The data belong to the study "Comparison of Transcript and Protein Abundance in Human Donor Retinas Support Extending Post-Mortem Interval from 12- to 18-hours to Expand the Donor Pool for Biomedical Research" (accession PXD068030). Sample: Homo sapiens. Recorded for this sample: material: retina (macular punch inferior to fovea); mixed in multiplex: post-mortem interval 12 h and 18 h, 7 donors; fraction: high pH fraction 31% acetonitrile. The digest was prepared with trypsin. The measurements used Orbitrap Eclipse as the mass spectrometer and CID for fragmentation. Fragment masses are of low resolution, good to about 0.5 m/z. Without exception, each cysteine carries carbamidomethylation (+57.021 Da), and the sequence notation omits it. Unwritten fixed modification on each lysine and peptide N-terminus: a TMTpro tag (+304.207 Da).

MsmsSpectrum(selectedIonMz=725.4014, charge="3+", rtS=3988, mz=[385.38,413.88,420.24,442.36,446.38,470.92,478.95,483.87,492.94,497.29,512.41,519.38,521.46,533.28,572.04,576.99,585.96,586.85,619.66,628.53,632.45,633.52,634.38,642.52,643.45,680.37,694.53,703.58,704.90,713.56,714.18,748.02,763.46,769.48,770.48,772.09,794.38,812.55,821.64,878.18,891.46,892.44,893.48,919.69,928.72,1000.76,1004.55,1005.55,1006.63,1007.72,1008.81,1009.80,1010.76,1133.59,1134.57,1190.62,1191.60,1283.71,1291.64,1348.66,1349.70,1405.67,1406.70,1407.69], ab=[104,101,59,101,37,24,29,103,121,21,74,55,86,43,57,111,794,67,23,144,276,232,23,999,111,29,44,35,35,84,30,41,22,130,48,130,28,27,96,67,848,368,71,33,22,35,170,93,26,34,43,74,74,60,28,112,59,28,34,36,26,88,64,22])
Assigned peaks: y4 (420.24), y5 +I (533.28), y6 +F (680.37), y7 +N (794.38), y8 +P (891.46), y8^2+ (446.38), y9 +L (1004.55), y10 +E (1133.59), y11 +G (1190.62), y12 +T (1291.64), y13 +G (1348.66), y14 +G (1405.67), y14^2+ (703.58), y15^2+ +H (772.09), b2 +TI (519.38), b3 +L (632.45), b4 +H (769.48), b4^2+ (385.38), b5^2+ +G (413.88), b6^2+ +G (442.36), b7^2+ +T (492.94), b8^2+ +G (521.46), b9^2+ +E (585.96), b10 +L (1283.71), b10^2+ (642.52), b12^2+ +PN (748.02), b13^2+ +F (821.64), b14^2+ +I (878.18), b15^2+ +T (928.72), b17^2+ +GS (1000.76), b7-H2O^2+ (483.87), b9-H2O^2+ (576.99), b4 M+1 (770.48), y8 M+1 (892.44), y9 M+1 (1005.55), y10 M+1 (1134.57), y11 M+1 (1191.60), y13 M+1 (1349.70), y14 M+1 (1406.70)
Candidate sequences:
- TILHGGTGELPNFITGSR: 99%
Modifications: only the fixed ones; Calculated mass: 2173.1816 Da; Precursor mass error: +0.4 ppm; Matched intensity: 80%; Cleavages seen: 15 of 17; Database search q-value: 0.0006; Protein match: Aryl-hydrocarbon-interacting protein-like 1 (AIPL1, Q9NZN9); Species: Homo sapiens; Stretches of unproven order: T1-I2, G16-S17